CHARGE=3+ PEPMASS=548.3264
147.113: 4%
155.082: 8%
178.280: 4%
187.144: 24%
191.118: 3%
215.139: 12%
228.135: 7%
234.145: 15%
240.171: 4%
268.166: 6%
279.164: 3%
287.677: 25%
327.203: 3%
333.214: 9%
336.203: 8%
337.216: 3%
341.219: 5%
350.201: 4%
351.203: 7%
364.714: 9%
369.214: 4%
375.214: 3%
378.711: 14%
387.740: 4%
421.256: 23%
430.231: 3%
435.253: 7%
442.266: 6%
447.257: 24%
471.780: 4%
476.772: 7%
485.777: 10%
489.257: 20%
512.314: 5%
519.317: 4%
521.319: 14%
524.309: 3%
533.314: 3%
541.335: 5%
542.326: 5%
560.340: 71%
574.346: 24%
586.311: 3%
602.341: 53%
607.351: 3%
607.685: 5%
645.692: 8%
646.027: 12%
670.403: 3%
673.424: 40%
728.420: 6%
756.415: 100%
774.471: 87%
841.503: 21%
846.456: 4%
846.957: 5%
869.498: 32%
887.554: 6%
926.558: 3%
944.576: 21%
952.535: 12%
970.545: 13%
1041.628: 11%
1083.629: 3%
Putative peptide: AFRNIPGITLLNVSK
Reliability: 0.99
Mods: none
Calculated monoisotopic mass: 1641.9566 Da
Error: +0.5 ppm
Measured neutral mass: 1641.957 Da
Matched peaks:
- 147.11: y1
- 155.08: internal PG
- 187.14: internal IT-CO
- 191.12: a2
- 215.14: internal IT
- 228.14: internal NI
- 234.15: y2
- 268.17: internal IPG
- 327.20: internal LNV
- 333.21: y3
- 337.22: y6 2+
- 341.22: internal LLN
- 350.20: b6 2+
- 369.21: internal PGIT
- 375.21: b3
- 378.71: b7 2+
- 387.74: y7 2+
- 430.23: y4-NH3
- 435.25: b8 2+
- 442.27: internal TLLN
- 447.26: y4
- 476.77: b9-H2O 2+
- 485.78: b9 2+
- 489.26: b4
- 512.31: y10-H2O 2+
- 521.32: y10 2+
- 533.31: b10-H2O 2+
- 560.34: y5
- 574.35: a5
- 602.34: b5
- 673.42: y6
- 728.42: a7
- 756.42: b7
- 774.47: y7
- 841.50: a8
- 869.50: b8
- 887.55: y8
- 944.58: y9
- 952.54: b9-H2O
- 970.55: b9
- 1041.63: y10
- 1083.63: b10

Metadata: The study's record names Homo sapiens and Mus musculus. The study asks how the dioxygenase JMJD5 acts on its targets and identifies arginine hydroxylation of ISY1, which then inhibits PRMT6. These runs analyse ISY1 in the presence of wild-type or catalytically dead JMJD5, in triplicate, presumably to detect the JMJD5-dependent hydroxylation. Conditions of this sample: genotype: JMJD5 wild type. Proteolytic enzyme: trypsin. Acquisition details: instrument Orbitrap Fusion Lumos, fragmentation HCD.